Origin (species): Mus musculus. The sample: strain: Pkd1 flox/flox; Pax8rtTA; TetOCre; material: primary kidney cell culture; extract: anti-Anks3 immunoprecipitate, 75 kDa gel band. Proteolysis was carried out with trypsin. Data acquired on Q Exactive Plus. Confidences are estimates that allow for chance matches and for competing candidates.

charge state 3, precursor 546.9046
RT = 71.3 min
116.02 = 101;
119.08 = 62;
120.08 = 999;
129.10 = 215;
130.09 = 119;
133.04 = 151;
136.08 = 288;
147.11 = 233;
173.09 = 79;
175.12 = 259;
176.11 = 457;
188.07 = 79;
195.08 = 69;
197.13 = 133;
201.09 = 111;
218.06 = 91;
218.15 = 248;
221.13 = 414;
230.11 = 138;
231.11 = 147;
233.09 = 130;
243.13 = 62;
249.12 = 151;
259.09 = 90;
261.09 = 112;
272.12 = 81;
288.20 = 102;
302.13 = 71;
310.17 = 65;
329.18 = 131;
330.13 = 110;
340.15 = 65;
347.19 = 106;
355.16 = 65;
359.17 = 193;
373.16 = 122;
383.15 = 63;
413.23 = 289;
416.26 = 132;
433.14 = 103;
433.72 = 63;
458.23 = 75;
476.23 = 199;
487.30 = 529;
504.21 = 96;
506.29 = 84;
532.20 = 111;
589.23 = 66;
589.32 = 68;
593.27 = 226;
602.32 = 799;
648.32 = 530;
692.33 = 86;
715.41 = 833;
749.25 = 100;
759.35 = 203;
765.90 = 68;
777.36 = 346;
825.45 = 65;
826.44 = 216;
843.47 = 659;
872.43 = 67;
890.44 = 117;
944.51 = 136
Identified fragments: 147.11 [y1 +K]; 218.15 [y2 +A]; 347.19 [y3 +E]; 476.23 [y4 +E]; 648.32 [y6 +TA]; 777.36 [y7 +E]; 890.44 [y8 +L]; 261.09 [b2 +ME]; 433.14 [b4 +DG]; 532.20 [b5 +V]; 589.23 [b6 +G]; 749.25 [b7 +C(cam)]; 129.10 [y1-H2O]; 130.09 [y1-NH3]; 329.18 [y3-H2O]; 458.23 [y4-H2O]; 759.35 [y7-H2O]; 872.43 [y8-H2O]; 233.09 [a2]; 504.21 [a5]; 272.12 [internal-DGV]; 302.13 [internal-ETA]; 330.13 [internal-AEE]; 133.04 [imm C(cam)]
Top hit: MEDGVGC(cam)LETAEEAK
Assignment confidence: 99%
Modified residues: carbamidomethylation on C7
Calculated mass: 1637.6913 Da
Precursor mass error: +0.4 ppm
Bonds covered: 11 of 14
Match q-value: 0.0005
Protein match: Myosin-9 (Myh9, Q8VDD5)
Observed mass: 1637.692 Da
Order not fixed by the main ion series: M1-E2, D3-G4, T10-A11
Probable co-eluting peptide: FTQLDAQLR, 2+, precursor 546.30. Ions: 175.12 [y1]; 249.12 [b2]; 288.20 [y2]; 416.26 [y3]; 487.30 [y4]; 602.32 [y5]; 715.41 [y6]; 843.47 [y7]; 944.51 [y8]